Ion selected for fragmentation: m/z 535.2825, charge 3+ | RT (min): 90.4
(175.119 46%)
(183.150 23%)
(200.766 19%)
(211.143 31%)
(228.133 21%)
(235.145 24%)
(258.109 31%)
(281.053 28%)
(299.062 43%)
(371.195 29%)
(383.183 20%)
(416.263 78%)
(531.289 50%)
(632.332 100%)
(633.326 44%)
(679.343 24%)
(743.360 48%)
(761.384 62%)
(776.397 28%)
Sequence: YVQELPLETDGALR (90%)
Mods: none
Elemental formula: C71H114N18O24
Precursor error: +0.2 ppm
Explained intensity: 72%
Protein's organism: Mus musculus
Measured neutral mass: 1602.826 Da
Residues the ladder does not order: Y1-L5, P6-L7, G11-L13
Peak assignments: 175.119 (y1) | 416.263 (y4) | 531.289 (y5) | 632.332 (y6) | 761.384 (y7) | 633.326 (b5) | 235.145 (a2) | 183.150 (int LP-28) | 211.143 (int LP) | 228.133 (int VQ) | 258.109 (int QE) | 371.195 (int QEL)

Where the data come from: Taxon: Mus musculus. The proteins had been digested by trypsin. The peptide ions were fragmented by HCD; the mass spectrometer was Orbitrap Exploris 480.